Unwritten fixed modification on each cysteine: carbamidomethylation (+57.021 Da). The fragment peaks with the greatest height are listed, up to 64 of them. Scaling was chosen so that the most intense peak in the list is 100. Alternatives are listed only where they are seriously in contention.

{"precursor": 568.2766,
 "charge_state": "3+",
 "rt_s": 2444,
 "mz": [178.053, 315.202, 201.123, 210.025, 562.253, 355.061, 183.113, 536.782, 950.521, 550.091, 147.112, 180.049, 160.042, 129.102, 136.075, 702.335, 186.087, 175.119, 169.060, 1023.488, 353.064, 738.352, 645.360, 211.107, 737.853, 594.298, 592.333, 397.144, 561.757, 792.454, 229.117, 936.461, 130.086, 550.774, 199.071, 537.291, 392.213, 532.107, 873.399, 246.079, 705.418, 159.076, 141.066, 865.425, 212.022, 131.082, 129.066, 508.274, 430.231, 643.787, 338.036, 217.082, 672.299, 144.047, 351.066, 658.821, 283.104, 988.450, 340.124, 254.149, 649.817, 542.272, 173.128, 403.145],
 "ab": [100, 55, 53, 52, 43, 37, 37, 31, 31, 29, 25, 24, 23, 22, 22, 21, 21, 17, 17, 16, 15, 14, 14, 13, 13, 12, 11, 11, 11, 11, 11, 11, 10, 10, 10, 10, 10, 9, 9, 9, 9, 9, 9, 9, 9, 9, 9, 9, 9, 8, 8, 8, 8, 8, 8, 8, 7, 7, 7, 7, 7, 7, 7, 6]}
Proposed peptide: EVASEDGPSSVSKDPAK (confidence 0.99)
Chemical formula: C70H115N19O30
Monoisotopic mass: 1701.8057 Da
Cleavages seen: 10 of 16
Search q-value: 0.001
Precursor neutral mass: 1701.808 Da
Order taken from the database: E1-V2, P8-V11, S12-K13, P15-A16
Ion assignments:
* 129.102 = y1-H2O
* 130.086 = y1-NH3
* 147.112 = y1
* 201.123 = a2
* 211.107 = b2-H2O
* 229.117 = b2
* 315.202 = y3
* 403.145 = int(ASED)
* 430.231 = y4
* 508.274 = y10 2+
* 536.782 = y11 2+
* 594.298 = y12 2+
* 645.360 = y6
* 649.817 = y13-H2O 2+
* 658.821 = y13 2+
* 702.335 = y14 2+
* 737.853 = y15 2+
* 738.352 = y15 2+ M+1

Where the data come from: Cleavage enzyme: trypsin. Measurements were performed with Q Exactive as the instrument.